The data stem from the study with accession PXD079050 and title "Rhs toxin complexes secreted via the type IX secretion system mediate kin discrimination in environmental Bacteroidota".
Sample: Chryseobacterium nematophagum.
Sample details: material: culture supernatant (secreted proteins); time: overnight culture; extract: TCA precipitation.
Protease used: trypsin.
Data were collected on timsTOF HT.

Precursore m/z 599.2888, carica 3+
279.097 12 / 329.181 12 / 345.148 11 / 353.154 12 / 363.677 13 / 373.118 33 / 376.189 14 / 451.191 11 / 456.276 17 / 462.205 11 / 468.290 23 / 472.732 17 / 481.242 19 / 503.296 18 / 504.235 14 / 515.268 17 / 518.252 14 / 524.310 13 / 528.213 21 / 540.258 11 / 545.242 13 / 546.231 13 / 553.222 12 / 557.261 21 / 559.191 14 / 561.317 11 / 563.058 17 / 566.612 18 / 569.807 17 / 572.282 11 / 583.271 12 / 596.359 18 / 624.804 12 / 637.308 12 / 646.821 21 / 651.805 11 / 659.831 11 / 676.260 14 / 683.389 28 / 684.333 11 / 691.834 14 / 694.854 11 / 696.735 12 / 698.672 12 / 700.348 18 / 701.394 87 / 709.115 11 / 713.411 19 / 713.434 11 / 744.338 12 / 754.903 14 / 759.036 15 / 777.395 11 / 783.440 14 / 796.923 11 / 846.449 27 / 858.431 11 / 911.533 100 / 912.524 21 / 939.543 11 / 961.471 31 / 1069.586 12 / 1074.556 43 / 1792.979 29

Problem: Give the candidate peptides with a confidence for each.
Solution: ENM(ox)LSMLDYSQHIAK (0.99)

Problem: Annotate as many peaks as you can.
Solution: 373.118 b3-H2O; 462.205 internal NM(ox)LS; 468.290 y4; 472.732 y8-NH3++; 481.242 y8++; 518.252 y13+++; 596.359 y5; 646.821 y11++; 683.389 y6; 694.854 y12-NH3++; 846.449 y7; 961.471 y8; 1074.556 y9